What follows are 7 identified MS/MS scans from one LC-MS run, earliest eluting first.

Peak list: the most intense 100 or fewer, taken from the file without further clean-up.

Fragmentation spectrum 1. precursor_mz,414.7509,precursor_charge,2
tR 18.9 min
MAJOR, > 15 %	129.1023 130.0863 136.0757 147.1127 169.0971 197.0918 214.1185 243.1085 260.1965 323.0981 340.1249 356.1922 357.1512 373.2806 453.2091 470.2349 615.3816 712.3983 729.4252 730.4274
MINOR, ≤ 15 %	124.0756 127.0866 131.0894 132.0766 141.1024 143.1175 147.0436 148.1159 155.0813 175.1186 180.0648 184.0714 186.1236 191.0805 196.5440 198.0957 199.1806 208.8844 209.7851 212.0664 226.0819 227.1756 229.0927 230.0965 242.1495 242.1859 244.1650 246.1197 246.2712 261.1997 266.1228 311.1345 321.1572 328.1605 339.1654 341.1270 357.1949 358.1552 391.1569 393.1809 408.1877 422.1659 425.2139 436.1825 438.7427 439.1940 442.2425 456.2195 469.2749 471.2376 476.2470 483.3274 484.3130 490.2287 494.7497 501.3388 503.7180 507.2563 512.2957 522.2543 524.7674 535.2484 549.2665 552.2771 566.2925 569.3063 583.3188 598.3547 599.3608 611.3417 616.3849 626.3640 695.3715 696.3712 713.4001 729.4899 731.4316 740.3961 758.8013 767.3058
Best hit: VNNQLIK, 99%
Modified residues: none
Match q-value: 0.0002
Order not fixed by the main ion series: none
Peak labels:
129.1023  y1-H2O
130.0863  y1-NH3
131.0894  y1-NH3 isotope
147.1127  y1
148.1159  y1 isotope
186.1236  a2
197.0918  b2-NH3
198.0957  b2-NH3 isotope
199.1806  int(LI-CO)
214.1185  b2
227.1756  int(LI)
229.0927  int(NN)
230.0965  int(NN) isotope
242.1495  int(QL)
242.1859  y2-H2O
243.1085  int(NQ)
260.1965  y2
261.1997  y2 isotope
311.1345  b3-NH3
328.1605  b3
356.1922  int(NQL)
357.1512  int(NNQ)
357.1949  int(NQL) isotope
358.1552  int(NNQ) isotope
373.2806  y3
439.1940  b4-NH3
456.2195  b4
469.2749  int(NQLI)
470.2349  int(NNQL)
471.2376  int(NNQL) isotope
483.3274  y4-H2O
484.3130  y4-NH3
501.3388  y4
552.2771  b5-NH3
569.3063  b5
598.3547  y5-NH3
599.3608  y5-NH3 isotope
615.3816  y5
616.3849  y5 isotope
712.3983  y6-NH3
713.4001  y6-NH3 isotope
729.4252  y6
730.4274  y6 isotope
731.4316  y6 2nd isotope

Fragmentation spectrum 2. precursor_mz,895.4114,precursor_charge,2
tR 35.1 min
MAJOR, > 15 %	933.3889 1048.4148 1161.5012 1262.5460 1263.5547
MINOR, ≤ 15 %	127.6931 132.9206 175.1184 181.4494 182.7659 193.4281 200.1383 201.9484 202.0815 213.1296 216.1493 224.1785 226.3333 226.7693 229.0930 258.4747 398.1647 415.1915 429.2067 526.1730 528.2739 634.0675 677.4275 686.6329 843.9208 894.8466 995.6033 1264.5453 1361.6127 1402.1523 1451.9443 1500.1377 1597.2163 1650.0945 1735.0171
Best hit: ISNNVTLDENEEQER, 90%
Modified residues: none
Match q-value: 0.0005
Order not fixed by the main ion series: I1-N4, E9-E14
Peak labels:
175.1184  y1
202.0815  int(SN)
229.0930  int(NN)
415.1915  y3-NH3
429.2067  b4
528.2739  b5
933.3889  y7
1048.4148  y8
1161.5012  y9
1262.5460  y10
1263.5547  y10 isotope
1361.6127  y11

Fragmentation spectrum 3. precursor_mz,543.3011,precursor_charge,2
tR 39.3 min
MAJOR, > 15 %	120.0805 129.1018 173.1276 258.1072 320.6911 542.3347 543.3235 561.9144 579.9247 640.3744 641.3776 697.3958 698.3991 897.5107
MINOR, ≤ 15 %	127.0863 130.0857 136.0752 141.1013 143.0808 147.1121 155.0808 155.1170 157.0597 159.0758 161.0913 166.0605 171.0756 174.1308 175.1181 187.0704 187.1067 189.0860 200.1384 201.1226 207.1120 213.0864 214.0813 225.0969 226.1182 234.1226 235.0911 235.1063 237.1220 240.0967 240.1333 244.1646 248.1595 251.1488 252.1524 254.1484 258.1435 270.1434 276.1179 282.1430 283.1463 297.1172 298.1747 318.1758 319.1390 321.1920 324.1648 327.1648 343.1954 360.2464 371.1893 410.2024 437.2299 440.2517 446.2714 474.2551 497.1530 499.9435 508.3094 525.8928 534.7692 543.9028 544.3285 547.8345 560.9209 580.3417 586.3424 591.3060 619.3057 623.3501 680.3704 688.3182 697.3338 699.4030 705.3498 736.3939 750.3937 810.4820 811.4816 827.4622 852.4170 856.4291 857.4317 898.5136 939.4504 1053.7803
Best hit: TSSIGPPSIAR, 99%
Modified residues: none
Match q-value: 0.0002
Order not fixed by the main ion series: T1-S2, S8-A10
Peak labels:
127.0863  int(GP-CO)
155.0808  int(GP)
161.0913  a2
171.0756  b2-H2O
173.1276  int(SI-CO)
174.1308  int(SI-CO) isotope
175.1181  y1
189.0860  b2
201.1226  int(SI)
240.1333  int(SIG-H2O)
258.1072  b3-H2O
258.1435  int(SIG)
276.1179  b3
282.1430  int(PPS)
298.1747  int(PSI)
320.6911  y6++
321.1920  y6++ isotope
371.1893  b4-H2O
440.2517  y9-H2O++
446.2714  y4
623.3501  y6-NH3
640.3744  y6
641.3776  y6 isotope
680.3704  y7-NH3
697.3958  y7
698.3991  y7 isotope
699.4030  y7 2nd isotope
810.4820  y8
811.4816  y8 isotope
897.5107  y9
898.5136  y9 isotope

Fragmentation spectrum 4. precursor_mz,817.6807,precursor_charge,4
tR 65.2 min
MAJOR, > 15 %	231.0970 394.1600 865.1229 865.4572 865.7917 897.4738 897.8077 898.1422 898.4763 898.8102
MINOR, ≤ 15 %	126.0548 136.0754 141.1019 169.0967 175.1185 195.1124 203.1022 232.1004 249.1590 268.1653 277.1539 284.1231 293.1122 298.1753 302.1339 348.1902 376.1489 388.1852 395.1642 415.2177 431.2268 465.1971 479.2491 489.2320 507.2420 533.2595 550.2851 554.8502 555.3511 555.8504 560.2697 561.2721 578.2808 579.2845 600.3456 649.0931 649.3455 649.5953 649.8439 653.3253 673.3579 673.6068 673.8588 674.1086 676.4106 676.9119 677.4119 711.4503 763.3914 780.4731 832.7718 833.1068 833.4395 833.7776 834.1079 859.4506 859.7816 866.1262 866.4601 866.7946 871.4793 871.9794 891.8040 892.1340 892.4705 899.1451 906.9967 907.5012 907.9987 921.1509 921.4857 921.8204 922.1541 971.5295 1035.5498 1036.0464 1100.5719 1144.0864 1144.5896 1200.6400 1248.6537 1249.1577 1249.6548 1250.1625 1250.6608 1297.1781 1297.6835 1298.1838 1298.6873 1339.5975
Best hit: TEYLAPPPLSEEQASSTDKDLQRPVAAVVR, 99%
Modified residues: none
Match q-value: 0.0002
Order not fixed by the main ion series: T1-E2, P8-E11, E12-Q13, S15-D18, K19-D20, L21-R23, P24-V29
Peak labels:
136.0754  immonium Y
141.1019  int(AP-CO)
169.0967  int(AP)
175.1185  y1
195.1124  int(PP)
203.1022  a2
231.0970  b2
232.1004  b2 isotope
249.1590  int(YL-CO)
268.1653  int(PVA)
277.1539  int(YL)
293.1122  int(EY)
298.1753  int(PLS)
348.1902  int(YLA)
376.1489  b3-H2O
394.1600  b3
395.1642  b3 isotope
479.2491  a4
489.2320  b4-H2O
507.2420  b4
550.2851  a5
554.8502  y10++
555.3511  y10++ isotope
555.8504  y10++ 2nd isotope
560.2697  b5-H2O
561.2721  b5-H2O isotope
578.2808  b5
579.2845  b5 isotope
676.4106  y12++
676.9119  y12++ isotope
677.4119  y12++ 2nd isotope
711.4503  y7
832.7718  y23+++
833.1068  y23+++ isotope
833.4395  y23+++ 2nd isotope
833.7776  y23+++ 3rd isotope
865.1229  y24+++
865.4572  y24+++ isotope
865.7917  y24+++ 2nd isotope
866.1262  y24+++ 3rd isotope
871.4793  y16++
871.9794  y16++ isotope
897.4738  y25+++
897.8077  y25+++ isotope
898.1422  y25+++ 2nd isotope
898.4763  y25+++ 3rd isotope
906.9967  y17++
907.5012  y17++ isotope
907.9987  y17++ 2nd isotope
921.1509  y26+++
921.4857  y26+++ isotope
921.8204  y26+++ 2nd isotope
922.1541  y26+++ 3rd isotope
1035.5498  y19++
1036.0464  y19++ isotope
1248.6537  y23++
1249.1577  y23++ isotope
1249.6548  y23++ 2nd isotope
1250.1625  y23++ 3rd isotope
1297.1781  y24++
1297.6835  y24++ isotope
1298.1838  y24++ 2nd isotope
1298.6873  y24++ 3rd isotope

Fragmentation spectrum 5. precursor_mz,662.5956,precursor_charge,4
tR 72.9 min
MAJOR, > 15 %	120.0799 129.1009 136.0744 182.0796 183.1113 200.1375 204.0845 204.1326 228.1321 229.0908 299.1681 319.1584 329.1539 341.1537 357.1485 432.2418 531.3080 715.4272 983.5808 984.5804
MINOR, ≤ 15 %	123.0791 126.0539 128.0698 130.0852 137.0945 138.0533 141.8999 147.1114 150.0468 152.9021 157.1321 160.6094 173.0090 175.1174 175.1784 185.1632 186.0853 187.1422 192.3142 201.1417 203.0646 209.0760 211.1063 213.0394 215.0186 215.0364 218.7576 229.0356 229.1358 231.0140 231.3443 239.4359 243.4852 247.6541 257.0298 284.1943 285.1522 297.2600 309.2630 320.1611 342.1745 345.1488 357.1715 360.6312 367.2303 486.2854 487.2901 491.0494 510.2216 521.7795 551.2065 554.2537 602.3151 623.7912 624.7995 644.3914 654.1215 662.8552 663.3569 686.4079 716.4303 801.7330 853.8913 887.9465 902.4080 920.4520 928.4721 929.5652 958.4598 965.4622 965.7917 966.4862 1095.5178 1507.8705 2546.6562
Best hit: INALNEHQLSTHDMNTLALVIDGK, 99%
Modified residues: none
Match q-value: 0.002
Order not fixed by the main ion series: I1-N2, L4-H7, L9-N15, T16-L17
Peak labels:
129.1009  y1-H2O
130.0852  y1-NH3
147.1114  y1
200.1375  a2
201.1417  a2 isotope
204.1326  y2
211.1063  b2-NH3
228.1321  b2
229.1358  b2 isotope
284.1943  int(ALV)
299.1681  b3
319.1584  y3
320.1611  y3 isotope
357.1715  int(LNE)
432.2418  y4
531.3080  y5
644.3914  y6
715.4272  y7
716.4303  y7 isotope
920.4520  b8
928.4721  y17++
929.5652  y9

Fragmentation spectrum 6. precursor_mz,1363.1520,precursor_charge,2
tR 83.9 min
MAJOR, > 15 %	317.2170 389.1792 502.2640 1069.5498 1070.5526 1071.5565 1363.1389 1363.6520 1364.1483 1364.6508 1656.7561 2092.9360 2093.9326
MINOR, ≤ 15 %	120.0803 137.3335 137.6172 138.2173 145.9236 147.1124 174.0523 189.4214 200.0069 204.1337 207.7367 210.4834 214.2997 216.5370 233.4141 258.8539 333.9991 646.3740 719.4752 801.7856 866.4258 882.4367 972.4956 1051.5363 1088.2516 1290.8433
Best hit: ASFTLIGSSSFEEYHPPNDESLLGK, 90%
Modified residues: none
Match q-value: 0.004
Order not fixed by the main ion series: A1-I6, G7-H15, P17-D19, E20-L22
Peak labels:
120.0803  immonium F
147.1124  y1
204.1337  y2
317.2170  y3
389.1792  b4-H2O
502.2640  b5-H2O
646.3740  y6
972.4956  y9
1051.5363  y10-H2O
1069.5498  y10
1070.5526  y10 isotope
1071.5565  y10 2nd isotope
1656.7561  b15
2092.9360  y19

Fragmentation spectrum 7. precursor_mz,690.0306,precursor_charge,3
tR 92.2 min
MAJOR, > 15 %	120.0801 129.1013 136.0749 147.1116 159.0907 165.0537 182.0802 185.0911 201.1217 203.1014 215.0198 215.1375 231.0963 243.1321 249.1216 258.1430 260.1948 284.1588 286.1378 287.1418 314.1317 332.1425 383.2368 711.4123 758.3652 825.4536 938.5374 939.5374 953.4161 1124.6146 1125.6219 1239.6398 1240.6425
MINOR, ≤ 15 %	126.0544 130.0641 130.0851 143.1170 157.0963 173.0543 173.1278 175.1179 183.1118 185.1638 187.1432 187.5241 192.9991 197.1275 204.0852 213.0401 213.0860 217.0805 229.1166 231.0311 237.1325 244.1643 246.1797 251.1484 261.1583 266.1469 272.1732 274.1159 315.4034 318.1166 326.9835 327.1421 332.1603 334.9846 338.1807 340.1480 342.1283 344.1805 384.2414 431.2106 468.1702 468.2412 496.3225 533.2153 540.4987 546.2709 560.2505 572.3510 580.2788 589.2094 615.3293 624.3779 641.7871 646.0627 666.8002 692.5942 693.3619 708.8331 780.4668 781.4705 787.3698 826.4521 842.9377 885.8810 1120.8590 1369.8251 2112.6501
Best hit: DGIVTTELDWLNSQIHVK, 99%
Modified residues: none
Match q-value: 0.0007
Order not fixed by the main ion series: D1-G2, V4-L8
Peak labels:
129.1013  y1-H2O
130.0851  y1-NH3
147.1116  y1
159.0907  immonium W
173.0543  b2
246.1797  y2
258.1430  a3
286.1378  b3
287.1418  b3 isotope
314.1317  int(TTE-H2O)
332.1425  int(TTE)
344.1805  int(TEL)
383.2368  y3
384.2414  y3 isotope
431.2106  int(VTTE)
468.2412  b5-H2O
496.3225  y4
624.3779  y5
711.4123  y6
825.4536  y7
826.4521  y7 isotope
938.5374  y8
939.5374  y8 isotope
1124.6146  y9
1125.6219  y9 isotope
1239.6398  y10
1240.6425  y10 isotope

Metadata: Organism: Saccharomyces cerevisiae. Recorded for this sample: strain: BY4742 derivative; material: purified oligosaccharyltransferase complex; genotype: OST3 complex only (ost6 deletion, OST3 overexpression, OST4-1D4 tag); extract: tryptic peptides, EndoH deglycosylated. The proteins had been digested by trypsin. Acquired on Q Exactive with HCD.